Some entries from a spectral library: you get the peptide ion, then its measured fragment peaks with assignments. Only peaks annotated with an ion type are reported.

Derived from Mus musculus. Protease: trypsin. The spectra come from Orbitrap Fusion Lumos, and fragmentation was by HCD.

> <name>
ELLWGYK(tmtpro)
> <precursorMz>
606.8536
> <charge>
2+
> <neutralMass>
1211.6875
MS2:
102.055|4 a1
136.076|10 immonium Y
159.092|64 immonium W
215.139|75 a2
225.123|20 b2-H2O
243.134|100 b2
244.108|9 int(WG)
272.176|11 int(LW-CO)
300.171|11 int(LW)
305.215|27 tag ion
338.207|9 b3-H2O
356.217|10 b3
357.193|5 int(LWG)
420.732|5 y4-NH3²⁺
451.320|85 y1
614.383|34 y2
671.405|96 y3
857.484|23 y4
Probability: 95%

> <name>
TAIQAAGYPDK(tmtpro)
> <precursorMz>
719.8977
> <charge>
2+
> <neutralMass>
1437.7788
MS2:
101.071|4 immonium Q
136.076|4 immonium Y
145.097|5 a2
155.081|2 b2-H2O
157.134|2 int(AI-CO)
172.108|2 int(QA-CO)
173.092|13 b2
185.129|2 int(AI)
200.103|7 int(QA)
242.150|12 int(IQ)
268.165|3 b3-H2O
271.140|5 int(QAA)
286.176|7 b3
292.130|1 int(AGY)
305.215|6 tag ion
313.188|9 int(AIQ)
318.145|2 int(GYP)
328.162|2 int(QAAG)
363.167|1 int(AAGY)
384.224|2 int(AIQA)
396.224|3 b4-H2O
414.235|3 b4
451.320|36 y1
457.279|2 a5
467.263|4 b5-H2O
468.246|1 b5-NH3
485.272|4 b5
538.300|1 b6-H2O
566.347|8 y2
568.308|2 y8-H2O²⁺
595.320|2 b7-H2O
613.334|1 b7
645.391|2 y3-H2O
663.401|100 y3
826.464|10 y4
883.485|21 y5
954.522|14 y6
1025.561|8 y7
1136.590|1 y8-NH3
Probability: 99%

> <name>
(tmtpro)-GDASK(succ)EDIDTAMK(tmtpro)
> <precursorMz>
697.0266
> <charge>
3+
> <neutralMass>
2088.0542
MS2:
102.055|3 immonium E
104.053|3 immonium M
145.097|3 int(TA-CO)
159.077|3 int(AS)
173.092|3 int(TA)
187.071|3 int(DA)
199.072|8 int(DT-H2O)
201.124|9 int(DI-CO)
217.082|9 int(DT)
227.067|4 int(ED-H2O)
229.119|7 int(DI)
245.077|7 int(ED)
270.109|6 int(DTA-H2O)
288.119|3 int(DTA)
305.215|19 tag ion
340.151|3 int(K(succ)E-H2O)
358.162|3 int(K(succ)E)
423.221|13 b5-H2O²⁺
451.321|91 y1
473.188|3 int(K(succ)ED)
477.264|3 b2
487.743|3 b6-H2O²⁺
496.745|3 b6²⁺
545.255|8 b7-H2O²⁺
548.301|4 b3
554.260|2 b7²⁺
582.362|100 y2
635.334|6 b4
653.400|30 y3
754.447|20 y4
835.451|10 a5
845.432|7 b5-H2O
851.463|7 y5-H2O
863.445|20 b5
869.474|26 y5
982.559|5 y6
992.488|15 b6
1089.502|5 b7-H2O
1107.514|50 b7
1220.601|5 b8
1335.626|3 b9
1336.626|3 b9 M+1
Probability: 90%